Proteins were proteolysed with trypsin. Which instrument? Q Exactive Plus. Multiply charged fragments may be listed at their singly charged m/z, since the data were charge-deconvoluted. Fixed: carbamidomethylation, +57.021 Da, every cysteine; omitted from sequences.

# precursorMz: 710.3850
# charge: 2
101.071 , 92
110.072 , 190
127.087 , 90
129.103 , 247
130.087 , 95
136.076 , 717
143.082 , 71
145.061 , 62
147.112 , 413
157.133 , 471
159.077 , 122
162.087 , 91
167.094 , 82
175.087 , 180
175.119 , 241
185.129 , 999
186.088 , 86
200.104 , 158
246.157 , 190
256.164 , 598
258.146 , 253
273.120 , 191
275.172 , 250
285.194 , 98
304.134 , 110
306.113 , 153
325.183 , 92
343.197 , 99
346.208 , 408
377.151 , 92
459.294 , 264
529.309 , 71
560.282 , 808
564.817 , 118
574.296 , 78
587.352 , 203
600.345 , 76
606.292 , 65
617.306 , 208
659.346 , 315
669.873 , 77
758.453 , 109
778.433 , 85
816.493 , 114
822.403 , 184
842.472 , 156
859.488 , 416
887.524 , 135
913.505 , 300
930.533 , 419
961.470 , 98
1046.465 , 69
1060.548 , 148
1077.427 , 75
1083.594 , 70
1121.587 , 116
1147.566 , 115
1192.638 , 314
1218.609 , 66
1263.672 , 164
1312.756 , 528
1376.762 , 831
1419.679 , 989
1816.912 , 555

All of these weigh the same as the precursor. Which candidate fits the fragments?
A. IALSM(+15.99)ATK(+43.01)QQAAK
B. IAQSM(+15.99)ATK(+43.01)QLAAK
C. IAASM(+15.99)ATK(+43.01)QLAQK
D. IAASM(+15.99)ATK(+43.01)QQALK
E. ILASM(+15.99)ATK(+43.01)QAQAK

Option C.

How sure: very likely, 90%
Identified fragments:
147.112,y1
275.172,y2
346.208,y3
459.294,y4
587.352,y5
758.453,y6
859.488,y7
930.533,y8
185.129,b2
256.164,b3
343.197,b4
961.470,b9
129.103,y1-H2O
130.087,y1-NH3
258.146,y2-NH3
842.472,y7-NH3
913.505,y8-NH3
1060.548,y9-NH3
1147.566,y10-NH3
574.296,y10-NH3++
1218.609,y11-NH3
325.183,b4-H2O
157.133,a2
306.113,internal ASM(+15.99)
377.151,internal AASM(+15.99)
101.071,Imm-Q